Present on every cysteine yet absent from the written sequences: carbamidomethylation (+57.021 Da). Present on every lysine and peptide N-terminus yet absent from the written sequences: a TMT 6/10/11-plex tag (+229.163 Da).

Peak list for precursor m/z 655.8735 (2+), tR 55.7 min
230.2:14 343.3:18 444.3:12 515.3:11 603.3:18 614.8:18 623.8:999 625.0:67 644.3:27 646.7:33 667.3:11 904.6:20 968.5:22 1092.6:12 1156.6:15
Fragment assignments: 968.5 [y7], 343.3 [b1], 444.3 [b2], 515.3 [b3], 644.3 [b4], 646.7 [p-H2O++]
Interpretation: LTAESM(ox)GK (90%)
Modified residues: oxidation on M6
Theoretical neutral mass: 1309.7317 Da
Precursor error: +0.5 ppm
Cleavages seen: 4 of 7
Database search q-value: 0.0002
Organism: Paratrimastix pyriformis
Observed mass: 1309.732 Da
Stretches of unproven order: S5-K8

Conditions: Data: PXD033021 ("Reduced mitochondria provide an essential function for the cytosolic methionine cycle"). Derived from Paratrimastix pyriformis. The sample: material: cells; tmt channels: differential centrifugation subcellular fractions (LOPIT). Enzyme: trypsin. Spectra from Orbitrap Fusion, fragmentation method CID. Fragment m/z values are accurate only to about 0.5.